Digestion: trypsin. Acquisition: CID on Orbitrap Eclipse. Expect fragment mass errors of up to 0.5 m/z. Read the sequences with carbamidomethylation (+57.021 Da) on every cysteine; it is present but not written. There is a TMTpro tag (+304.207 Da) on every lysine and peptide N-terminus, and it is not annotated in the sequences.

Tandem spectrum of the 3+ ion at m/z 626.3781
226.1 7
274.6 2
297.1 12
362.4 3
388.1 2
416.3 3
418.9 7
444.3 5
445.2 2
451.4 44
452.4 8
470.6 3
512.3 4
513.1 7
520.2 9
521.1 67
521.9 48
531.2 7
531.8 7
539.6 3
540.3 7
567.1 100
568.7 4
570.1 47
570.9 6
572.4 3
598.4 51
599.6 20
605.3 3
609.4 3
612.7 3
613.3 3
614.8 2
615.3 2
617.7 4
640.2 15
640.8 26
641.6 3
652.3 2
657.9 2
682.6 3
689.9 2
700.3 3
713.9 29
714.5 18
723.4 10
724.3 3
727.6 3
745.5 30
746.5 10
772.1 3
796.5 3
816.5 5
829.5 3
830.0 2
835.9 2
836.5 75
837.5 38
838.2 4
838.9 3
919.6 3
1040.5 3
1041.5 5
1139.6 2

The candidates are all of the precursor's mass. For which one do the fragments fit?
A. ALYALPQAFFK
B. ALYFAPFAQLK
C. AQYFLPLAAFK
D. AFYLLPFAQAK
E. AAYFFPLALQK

Chosen: A (ALYALPQAFFK). b and y ion matches: 11 for A, 5 for B, 3 for C, 4 for D and 2 for E.

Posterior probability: 99%
What each peak is:
y1: 451.4
y2: 598.4
y3: 745.5
y4: 816.5
y6++: 521.1
y8++: 613.3
b3: 652.3
b4: 723.4
b5: 836.5
b5++: 418.9
b8++: 567.1
b9++: 640.8
b10++: 713.9
y1 isotope: 452.4
y2 isotope: 599.6
b4 isotope: 724.3
y3 isotope: 746.5
b5 isotope: 837.5